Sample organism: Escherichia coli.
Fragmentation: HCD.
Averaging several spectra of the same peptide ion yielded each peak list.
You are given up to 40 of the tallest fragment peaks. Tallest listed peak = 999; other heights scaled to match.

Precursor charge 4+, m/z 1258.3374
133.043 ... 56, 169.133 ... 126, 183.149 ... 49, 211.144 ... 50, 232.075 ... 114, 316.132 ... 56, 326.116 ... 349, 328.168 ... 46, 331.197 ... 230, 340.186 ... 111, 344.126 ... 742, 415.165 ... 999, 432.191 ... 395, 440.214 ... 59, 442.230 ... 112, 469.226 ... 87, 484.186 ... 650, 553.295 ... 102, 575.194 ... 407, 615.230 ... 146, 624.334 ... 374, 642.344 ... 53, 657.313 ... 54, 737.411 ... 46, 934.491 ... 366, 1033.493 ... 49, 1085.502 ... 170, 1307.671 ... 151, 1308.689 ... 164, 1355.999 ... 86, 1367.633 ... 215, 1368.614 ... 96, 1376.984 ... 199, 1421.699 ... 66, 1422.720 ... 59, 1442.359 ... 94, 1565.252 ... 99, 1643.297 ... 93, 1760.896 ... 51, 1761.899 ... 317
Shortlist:
- C[Pyro-carbamidomethyl]TVAC[Carbamidomethyl]MPVPIEEASAFGVMAVDENDKIIEFVEKPANPPSM[Oxidation]PNDPSK 60%
Peak annotations:
* 415.165 = b4
* 344.126 = b3
* 575.194 = b5
* 432.191 = int. TVAC[Carbamidomethyl]
* 326.116 = b3-H2O
* 331.197 = y3
* 1367.633 = y13
* 1376.984 = y38³⁺
* 1085.502 = y10
* 232.075 = int. AC[Carbamidomethyl]
* 340.186 = int. PIE
* 1368.614 = y13+i
* 1442.359 = y40³⁺
* 469.226 = int. PIEE
* 316.132 = a3
* 133.043 = Imm-C(cam)
* 657.313 = y6
* 211.144 = int. PI
* 183.149 = int. PI-CO
* 328.168 = int. MPV